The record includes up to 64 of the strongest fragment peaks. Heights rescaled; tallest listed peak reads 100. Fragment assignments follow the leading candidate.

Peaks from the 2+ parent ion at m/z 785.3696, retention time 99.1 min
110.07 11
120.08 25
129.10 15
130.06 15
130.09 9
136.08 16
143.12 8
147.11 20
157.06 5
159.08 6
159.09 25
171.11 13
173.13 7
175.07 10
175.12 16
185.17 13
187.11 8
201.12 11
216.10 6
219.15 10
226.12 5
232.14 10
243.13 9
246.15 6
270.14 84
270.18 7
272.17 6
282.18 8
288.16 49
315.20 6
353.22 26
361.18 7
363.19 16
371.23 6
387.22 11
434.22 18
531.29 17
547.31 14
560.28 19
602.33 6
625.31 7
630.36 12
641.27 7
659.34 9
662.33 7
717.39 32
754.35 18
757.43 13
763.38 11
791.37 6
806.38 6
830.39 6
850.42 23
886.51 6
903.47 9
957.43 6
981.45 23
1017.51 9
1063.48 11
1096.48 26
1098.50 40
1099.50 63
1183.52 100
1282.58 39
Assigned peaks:
1183.52	y11
270.14	b3-H2O
288.16	b3
1282.58	y12
1096.48	y10
981.45	y9
850.42	y8
147.11	y1
434.22	y4
363.19	y3
129.10	y1-H2O
547.31	y5
763.38	y7
201.12	SI internal
387.22	b4
175.07	b2
130.09	y1-NH3
187.11	VS internal
173.13	SI-CO internal
662.33	y6
157.06	b2-H2O
Peptide candidates: {"SSIVSDMSTDLASEK": "99%"}
Modified residues: none; Chemical formula: C63H108N16O28S; Calculated monoisotopic mass: 1568.7240 Da; Precursor error: +0.4 ppm; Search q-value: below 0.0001; Stretches of unproven order: S13-E14

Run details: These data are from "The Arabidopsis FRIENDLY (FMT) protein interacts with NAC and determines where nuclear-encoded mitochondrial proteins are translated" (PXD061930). Source organism: Arabidopsis thaliana. Experimental condition: material: seedlings; time: 8 days growth, 6 h biotin labelling; medium: liquid medium; extract: streptavidin-purified biotinylated proteins, on-bead trypsin digest. The digesting enzyme was trypsin. These spectra were measured on Q Exactive Plus.